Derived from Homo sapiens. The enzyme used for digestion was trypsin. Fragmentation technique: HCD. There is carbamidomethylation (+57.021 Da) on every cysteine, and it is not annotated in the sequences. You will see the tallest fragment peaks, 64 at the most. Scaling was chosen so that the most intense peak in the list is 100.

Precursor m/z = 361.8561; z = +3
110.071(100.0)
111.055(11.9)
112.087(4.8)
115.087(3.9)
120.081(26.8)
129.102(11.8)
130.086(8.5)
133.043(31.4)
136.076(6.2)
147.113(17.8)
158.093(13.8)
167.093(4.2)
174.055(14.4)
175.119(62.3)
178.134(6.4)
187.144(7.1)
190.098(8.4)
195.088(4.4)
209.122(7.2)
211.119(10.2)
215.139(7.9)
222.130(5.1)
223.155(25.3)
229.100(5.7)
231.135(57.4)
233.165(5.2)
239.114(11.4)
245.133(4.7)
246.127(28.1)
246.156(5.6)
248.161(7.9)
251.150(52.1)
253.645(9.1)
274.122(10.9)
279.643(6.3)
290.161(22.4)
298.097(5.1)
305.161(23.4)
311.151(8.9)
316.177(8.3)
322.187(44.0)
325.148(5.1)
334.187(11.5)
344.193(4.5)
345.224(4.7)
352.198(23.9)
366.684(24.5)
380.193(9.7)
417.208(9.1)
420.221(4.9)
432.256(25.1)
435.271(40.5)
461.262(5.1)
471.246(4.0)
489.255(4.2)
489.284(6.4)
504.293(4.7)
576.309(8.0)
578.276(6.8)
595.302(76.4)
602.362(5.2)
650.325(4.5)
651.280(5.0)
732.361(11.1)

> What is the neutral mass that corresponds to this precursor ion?
Result 1082.546 Da; calc: (m/z − 1.00728) × 3.

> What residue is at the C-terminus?
Arginine (R)

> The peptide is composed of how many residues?
The peptide is 8 residues long.

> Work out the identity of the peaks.
mz,ion
110.071,imm H
112.087,imm R-NH3
120.081,imm F
133.043,imm C(cam)
158.093,y(1)-NH3
175.119,y(1)
187.144,int LT-CO
211.119,int TH-CO
215.139,int LT
223.155,a(2)
239.114,int TH
245.133,b(4)^2
246.127,int CI-CO
251.150,b(2)
274.122,int CI
298.097,int HC
305.161,y(2)-NH3
322.187,y(2)
325.148,b(5)^2
334.187,b(3)-H2O
352.198,b(3)
366.684,y(5)^2
417.208,y(6)^2
435.271,y(3)
461.262,a(4)
471.246,b(4)-H2O
489.255,b(4)
578.276,y(4)-NH3
595.302,y(4)
732.361,y(5)

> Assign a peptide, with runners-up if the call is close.
HLTHCIFR [0.99]

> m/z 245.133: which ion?
The peak at m/z 245.133 is assigned to b(4)^2, which represents the first 4 residues (HLTH), charge 2+.